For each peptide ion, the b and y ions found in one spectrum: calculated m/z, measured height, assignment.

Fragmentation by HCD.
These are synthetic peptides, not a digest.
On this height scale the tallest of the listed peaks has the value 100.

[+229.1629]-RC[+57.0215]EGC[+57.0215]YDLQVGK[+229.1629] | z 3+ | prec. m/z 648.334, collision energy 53
193.639 6 b1++
273.655 8 b2++
338.176 21 b3++
366.687 10 b4++
376.276 26 y1
386.271 21 b1
433.297 100 y2
446.702 15 b5++
532.366 31 y3
585.747 36 b7++
660.424 5 y4
675.345 11 b3
732.366 9 b4
784.363 9 b11++
1055.460 4 b6
1170.487 7 b7

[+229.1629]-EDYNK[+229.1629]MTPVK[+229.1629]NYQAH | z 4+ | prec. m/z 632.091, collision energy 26
156.077 67 y1
227.114 33 y2
767.083 50 b13+++
790.763 100 b14+++

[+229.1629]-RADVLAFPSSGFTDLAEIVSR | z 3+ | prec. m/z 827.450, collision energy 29
175.119 8 y1
262.151 6 y2
286.671 27 b3++
336.206 9 b4++
361.219 11 y3
392.748 20 b5++
428.266 71 b6++
474.303 15 y4
501.800 100 b7++
550.327 14 b8++
572.335 10 b3
593.843 21 b9++
603.346 15 y5
637.359 15 b10++
665.869 21 b11++
671.404 6 b4
674.383 31 y6
739.404 18 b12++
739.878 55 y14++
784.488 12 b5
787.467 34 y7
789.927 8 b13++
813.412 10 y15++
847.441 29 b14++
855.525 60 b6
902.494 34 y8
903.983 9 b15++
939.502 6 b16++
1002.593 84 b7
1003.542 74 y9
1004.023 11 b17++
1060.565 4 b18++
1150.610 19 y10
1186.678 5 b9
1207.632 32 y11
1273.710 2 b10
1294.664 27 y12
1330.732 9 b11
1381.696 34 y13
1477.800 1 b12
1478.749 60 y14
1625.817 5 y15
1696.854 2 y16
1909.007 1 y18

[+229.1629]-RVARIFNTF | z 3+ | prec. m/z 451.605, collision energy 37
166.086 96 y1
193.639 24 b1++
267.134 26 y2
356.743 32 b4++
386.271 9 b1
413.285 10 b5++
486.819 53 b6++
543.840 100 b7++
556.377 7 b3
594.364 4 b8++
868.468 6 y7
967.536 7 y8

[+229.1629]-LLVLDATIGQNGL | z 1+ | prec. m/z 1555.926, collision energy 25
456.338 20 b2
555.407 33 b3
668.491 26 b4
783.518 100 b5
854.555 43 b6
955.603 89 b7
1068.687 70 b8
1125.708 35 b9
1253.767 30 b10
1367.810 26 b11

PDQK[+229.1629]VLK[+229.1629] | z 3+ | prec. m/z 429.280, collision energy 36
213.087 34 b2
341.146 20 b3
349.705 68 b4++
376.276 100 y1
399.240 4 b5++
473.347 45 y4++
489.360 96 y2
537.376 53 y5++
588.428 45 y3
594.889 80 y6++

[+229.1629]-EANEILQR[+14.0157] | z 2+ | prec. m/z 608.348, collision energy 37
189.135 81 y1
317.193 6 y2
359.213 34 b1
430.250 12 b2
543.361 18 y4
544.293 21 b3
673.335 100 b4
786.419 70 b5
857.484 22 y7
899.504 31 b6
1027.562 12 b7

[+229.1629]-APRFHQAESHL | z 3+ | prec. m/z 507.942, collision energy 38
132.102 5 y1
269.161 16 y2
277.684 4 b3++
301.207 9 b1
356.193 6 y3
419.748 16 b5++
483.777 17 b6++
485.235 1 y4
519.296 25 b7++
556.273 2 y5
583.817 100 b8++
611.310 1 y10++
627.333 72 b9++
695.862 5 b10++
838.489 1 b5

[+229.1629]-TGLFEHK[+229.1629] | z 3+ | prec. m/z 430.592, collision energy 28
257.171 100 y2++
321.692 14 y3++
331.218 2 b1
376.276 90 y1
388.239 9 b2
395.226 12 y4++
457.750 25 b6++
501.323 61 b3
513.335 57 y2
642.377 8 y3
648.392 39 b4
777.434 51 b5

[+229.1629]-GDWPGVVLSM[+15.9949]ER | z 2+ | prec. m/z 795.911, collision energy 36
175.119 27 y1
287.192 8 b1
304.162 7 y2
402.219 100 b2
538.229 1 y4
588.298 27 b3
685.351 3 b4
742.372 20 b5
750.381 1 y6
841.441 31 b6
940.509 36 b7
1003.524 6 y9
1053.593 10 b8
1140.625 4 b9
1189.603 4 y10
1416.703 1 b11

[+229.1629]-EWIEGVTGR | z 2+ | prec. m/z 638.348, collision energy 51
175.119 42 y1
232.140 13 y2
333.188 9 y3
359.213 100 b1
432.257 3 y4
489.278 23 y5
545.292 64 b2
618.321 4 y6
658.376 21 b3
731.405 2 y7
787.419 14 b4
844.440 11 b5
917.484 2 y8

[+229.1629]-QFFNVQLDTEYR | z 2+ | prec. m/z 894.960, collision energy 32
175.119 31 y1
338.182 63 y2
358.229 65 b1
467.225 5 y3
505.297 32 b2
568.273 100 y4
569.280 14 y9++
652.366 21 b3
683.299 9 y5
766.409 41 b4
796.384 10 y6
865.477 37 b5
924.442 17 y7
993.536 32 b6
1023.511 13 y8
1106.620 12 b7
1137.553 22 y9
1221.646 51 b8
1284.622 27 y10
1322.694 7 b9
1431.690 42 y11
1451.737 19 b10
1614.800 8 b11